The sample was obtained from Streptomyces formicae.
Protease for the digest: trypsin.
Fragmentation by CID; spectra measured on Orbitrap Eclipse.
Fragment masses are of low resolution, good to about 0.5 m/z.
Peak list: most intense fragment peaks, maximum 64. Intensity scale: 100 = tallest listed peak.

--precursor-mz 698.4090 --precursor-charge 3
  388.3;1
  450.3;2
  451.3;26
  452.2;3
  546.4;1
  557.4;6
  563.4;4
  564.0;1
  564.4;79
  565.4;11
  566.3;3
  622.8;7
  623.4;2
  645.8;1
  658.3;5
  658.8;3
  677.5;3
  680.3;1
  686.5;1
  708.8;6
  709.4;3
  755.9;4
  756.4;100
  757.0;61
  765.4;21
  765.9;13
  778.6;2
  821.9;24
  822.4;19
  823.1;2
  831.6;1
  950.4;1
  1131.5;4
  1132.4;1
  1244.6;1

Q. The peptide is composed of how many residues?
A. 13 residues long.

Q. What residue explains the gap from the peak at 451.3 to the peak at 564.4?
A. Here the gap is 113.1, a match for leucine or isoleucine (L/I) with its residue mass of 113.1.

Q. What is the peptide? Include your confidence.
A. (tmtpro)-LYGDQSYIATILK(tmtpro), almost certain

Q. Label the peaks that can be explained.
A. y2 = 564.4, y11++ = 757.0, y1 = 451.3, b12++ = 821.9, b11++ = 765.4, y2 isotope = 565.4, b8++ = 622.8, b7-H2O++ = 557.4, b10++ = 708.8, b9++ = 658.3, b7 = 1131.5, y3 = 677.5, y1 isotope = 452.2, y4 = 778.6, b8 = 1244.6, b7 isotope = 1132.4